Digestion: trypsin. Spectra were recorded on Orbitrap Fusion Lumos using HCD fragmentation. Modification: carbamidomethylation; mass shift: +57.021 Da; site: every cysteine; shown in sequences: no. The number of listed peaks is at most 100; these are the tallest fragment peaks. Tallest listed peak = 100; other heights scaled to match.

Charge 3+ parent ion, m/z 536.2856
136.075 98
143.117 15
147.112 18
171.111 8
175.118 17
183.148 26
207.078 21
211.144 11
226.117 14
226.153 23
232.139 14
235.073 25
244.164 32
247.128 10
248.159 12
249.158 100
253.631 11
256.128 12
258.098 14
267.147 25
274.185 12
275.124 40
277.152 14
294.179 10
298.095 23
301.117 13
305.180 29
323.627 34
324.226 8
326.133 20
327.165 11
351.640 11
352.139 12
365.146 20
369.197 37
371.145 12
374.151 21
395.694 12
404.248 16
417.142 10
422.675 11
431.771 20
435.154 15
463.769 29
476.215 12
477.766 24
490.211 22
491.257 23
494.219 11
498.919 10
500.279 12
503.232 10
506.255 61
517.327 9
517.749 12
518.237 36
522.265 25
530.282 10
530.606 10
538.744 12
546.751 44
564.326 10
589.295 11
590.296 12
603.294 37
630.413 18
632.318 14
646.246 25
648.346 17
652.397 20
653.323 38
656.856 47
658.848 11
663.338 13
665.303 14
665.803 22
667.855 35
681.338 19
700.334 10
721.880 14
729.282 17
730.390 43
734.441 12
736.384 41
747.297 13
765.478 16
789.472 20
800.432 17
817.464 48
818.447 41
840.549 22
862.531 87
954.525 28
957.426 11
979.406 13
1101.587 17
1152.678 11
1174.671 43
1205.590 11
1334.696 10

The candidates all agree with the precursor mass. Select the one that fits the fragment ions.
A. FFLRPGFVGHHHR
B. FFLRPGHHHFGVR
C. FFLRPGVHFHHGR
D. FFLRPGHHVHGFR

Option C.

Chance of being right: 99%
Annotated peaks: {"175.118": "y1", "232.139": "y2", "253.631": "y4^2+", "267.147": "a2", "327.165": "y5^2+", "369.197": "y3", "395.694": "y6^2+", "477.766": "b8^2+", "506.255": "y4", "522.265": "y9^2+", "530.282": "parent-18^3+", "530.606": "parent-17^3+", "564.326": "b4", "648.346": "y11-17^2+", "653.323": "y5", "656.856": "y11^2+", "721.880": "y12-17^2+", "730.390": "y12^2+", "789.472": "a7", "817.464": "b7", "954.525": "b8", "1101.587": "b9"}